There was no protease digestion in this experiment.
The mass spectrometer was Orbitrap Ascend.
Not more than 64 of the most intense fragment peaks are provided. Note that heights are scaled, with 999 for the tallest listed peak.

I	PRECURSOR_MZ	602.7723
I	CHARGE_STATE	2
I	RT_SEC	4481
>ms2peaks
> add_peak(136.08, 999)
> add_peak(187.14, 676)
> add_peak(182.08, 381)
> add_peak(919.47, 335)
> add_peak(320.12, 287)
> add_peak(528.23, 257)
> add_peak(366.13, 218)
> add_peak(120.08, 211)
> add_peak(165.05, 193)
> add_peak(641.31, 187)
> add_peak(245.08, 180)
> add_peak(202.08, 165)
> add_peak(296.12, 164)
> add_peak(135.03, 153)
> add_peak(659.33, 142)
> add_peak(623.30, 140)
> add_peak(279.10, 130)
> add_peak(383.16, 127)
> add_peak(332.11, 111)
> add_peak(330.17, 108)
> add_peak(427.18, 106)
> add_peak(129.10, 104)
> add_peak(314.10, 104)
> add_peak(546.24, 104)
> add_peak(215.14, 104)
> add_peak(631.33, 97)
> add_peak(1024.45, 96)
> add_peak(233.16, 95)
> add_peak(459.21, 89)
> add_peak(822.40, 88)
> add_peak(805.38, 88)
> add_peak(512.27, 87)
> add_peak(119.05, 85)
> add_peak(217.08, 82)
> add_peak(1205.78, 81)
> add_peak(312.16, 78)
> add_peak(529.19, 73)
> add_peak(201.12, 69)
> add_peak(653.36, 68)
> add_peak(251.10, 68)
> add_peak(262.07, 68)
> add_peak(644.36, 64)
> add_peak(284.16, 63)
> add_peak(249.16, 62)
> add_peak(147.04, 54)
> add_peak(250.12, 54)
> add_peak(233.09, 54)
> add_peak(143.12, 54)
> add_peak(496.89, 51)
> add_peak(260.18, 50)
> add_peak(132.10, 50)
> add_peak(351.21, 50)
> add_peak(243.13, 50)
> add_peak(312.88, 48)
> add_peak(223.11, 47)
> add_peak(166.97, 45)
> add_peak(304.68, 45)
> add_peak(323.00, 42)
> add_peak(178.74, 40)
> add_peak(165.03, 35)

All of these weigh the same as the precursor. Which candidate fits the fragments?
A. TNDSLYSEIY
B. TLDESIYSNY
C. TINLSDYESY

Select B (TLDESIYSNY). How many b and y ions match? 1 for A, 9 for B and 2 for C.

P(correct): 0.99
Interpreted peaks:
136.08 → Imm-Y
182.08 → y1
187.14 → a2
201.12 → internal SI
202.08 → internal SN
215.14 → b2
217.08 → internal ES
223.11 → internal YS-CO
233.09 → internal YS-H2O
245.08 → internal DE
251.10 → internal YS
279.10 → y2-NH3
296.12 → y2
312.16 → b3-H2O
314.10 → internal DES-H2O
330.17 → b3
332.11 → internal DES
366.13 → y3-NH3
383.16 → y3
459.21 → b4
528.23 → b5-H2O
529.19 → y4-NH3
546.24 → b5
631.33 → a6
641.31 → b6-H2O
659.33 → b6
822.40 → b7